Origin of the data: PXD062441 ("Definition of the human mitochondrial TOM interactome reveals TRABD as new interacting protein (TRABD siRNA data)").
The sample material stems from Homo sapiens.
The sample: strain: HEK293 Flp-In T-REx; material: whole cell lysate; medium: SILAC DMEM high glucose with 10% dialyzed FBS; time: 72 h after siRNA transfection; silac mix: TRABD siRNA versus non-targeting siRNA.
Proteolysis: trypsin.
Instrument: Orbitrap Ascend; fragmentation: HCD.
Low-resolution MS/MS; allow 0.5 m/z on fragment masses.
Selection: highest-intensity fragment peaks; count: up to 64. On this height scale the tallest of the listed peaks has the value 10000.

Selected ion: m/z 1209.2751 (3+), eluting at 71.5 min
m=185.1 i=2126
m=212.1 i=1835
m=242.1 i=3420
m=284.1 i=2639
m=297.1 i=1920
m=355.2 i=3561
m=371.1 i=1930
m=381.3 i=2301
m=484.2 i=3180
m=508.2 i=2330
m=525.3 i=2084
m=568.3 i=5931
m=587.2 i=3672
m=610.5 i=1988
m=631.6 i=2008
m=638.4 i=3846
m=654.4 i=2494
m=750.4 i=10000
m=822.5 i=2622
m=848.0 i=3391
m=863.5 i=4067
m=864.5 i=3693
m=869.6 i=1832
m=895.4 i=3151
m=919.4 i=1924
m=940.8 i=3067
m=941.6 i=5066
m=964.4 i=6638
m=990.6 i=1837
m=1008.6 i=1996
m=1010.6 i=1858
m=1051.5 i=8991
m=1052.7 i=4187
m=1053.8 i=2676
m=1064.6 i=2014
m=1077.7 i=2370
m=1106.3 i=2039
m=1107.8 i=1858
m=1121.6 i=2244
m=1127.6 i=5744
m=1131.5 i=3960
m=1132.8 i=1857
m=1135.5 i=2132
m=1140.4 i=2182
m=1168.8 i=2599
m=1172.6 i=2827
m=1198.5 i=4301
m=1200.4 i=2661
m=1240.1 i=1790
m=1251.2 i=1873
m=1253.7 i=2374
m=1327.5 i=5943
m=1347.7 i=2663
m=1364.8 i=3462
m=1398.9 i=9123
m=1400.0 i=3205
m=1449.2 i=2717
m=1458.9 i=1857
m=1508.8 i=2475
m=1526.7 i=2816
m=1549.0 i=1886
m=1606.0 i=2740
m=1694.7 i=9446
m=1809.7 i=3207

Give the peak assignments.
y(1) 185.1 | y(4) 587.2 | y(5) 750.4 | y(6) 863.5 | y(7) 964.4 | y(8) 1127.6 | y(9) 1198.5 | y(10) 1327.5 | y(12) 1526.7 | y(14) 1694.7 | y(14)++ 848.0 | y(15) 1809.7 | y(19)++ 1131.5 | b(2) 242.1 | b(3) 355.2 | b(5) 525.3 | b(6) 638.4 | b(8) 895.4 | b(9) 1008.6 | b(10) 1121.6 | b(12) 1364.8 | b(5)-NH3 508.2 | b(9)-H2O 990.6 | b(12)-NH3 1347.7

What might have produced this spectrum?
{"QILLGIQELLNEPNIQDPAQAEAYTIYC[+57.0215]QNR[+10.0083]": "99%"}

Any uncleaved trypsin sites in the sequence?
Missed cleavages: none.

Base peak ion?
It is y(5) at m/z 750.4: the last 5 residues (YCQNR), charge 1+.

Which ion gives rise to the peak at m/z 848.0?
m/z 848.0, ion y(14)++, the last 14 residues (PAQAEAYTIYCQNR), charge 2+.